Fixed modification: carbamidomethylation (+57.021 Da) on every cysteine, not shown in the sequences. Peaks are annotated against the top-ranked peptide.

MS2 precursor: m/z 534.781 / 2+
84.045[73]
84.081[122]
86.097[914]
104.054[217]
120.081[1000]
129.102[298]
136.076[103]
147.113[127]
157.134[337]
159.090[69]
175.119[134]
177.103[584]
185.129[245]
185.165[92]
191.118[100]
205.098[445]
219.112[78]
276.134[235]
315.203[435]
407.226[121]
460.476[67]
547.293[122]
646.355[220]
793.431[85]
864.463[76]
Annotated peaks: y1 +K 147.113, y3 +PA 315.203, y5 +TM 547.293, y6 +V 646.355, y7 +F 793.431, y8 +A 864.463, b2 +GF 205.098, b3 +A 276.134, y1-H2O 129.102, a2 177.103, FA-CO internal 191.118, FA internal 219.112, immonium K-NH3 84.081, immonium M 104.054, immonium F 120.081
Best match: GFAFVTMPAK (high, 99%)
Elemental formula: C51H77N11O12S | Share of listed intensity explained: 66% | Cleavages seen: 6 of 9 | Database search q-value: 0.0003 | Protein: RRM domain-containing protein (THAPSDRAFT_20223, B8CAB9) | Measured neutral mass: 1067.547 Da | Order not fixed by the main ion series: G1-F2, T6-M7, P8-A9

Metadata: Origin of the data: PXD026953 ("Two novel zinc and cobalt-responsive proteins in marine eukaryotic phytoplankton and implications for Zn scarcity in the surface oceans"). The study asks how marine diatoms respond at the proteome level to scarce zinc and cobalt, and identifies two Zn/Co responsive proteins (ZCRP-A and ZCRP-B). In this dataset, Thalassiosira pseudonana cultures grown with added zinc (no cobalt) or with a range of added cobalt (no zinc) were analysed by label-free global proteomics. The sample: organism: Thalassiosira pseudonana; strain: CCMP1335; material: whole cells; treatment: zinc added (no cobalt); time: log phase; medium: EDTA-buffered trace metal seawater medium. Digest: trypsin. Mass spectrometer: Q Exactive.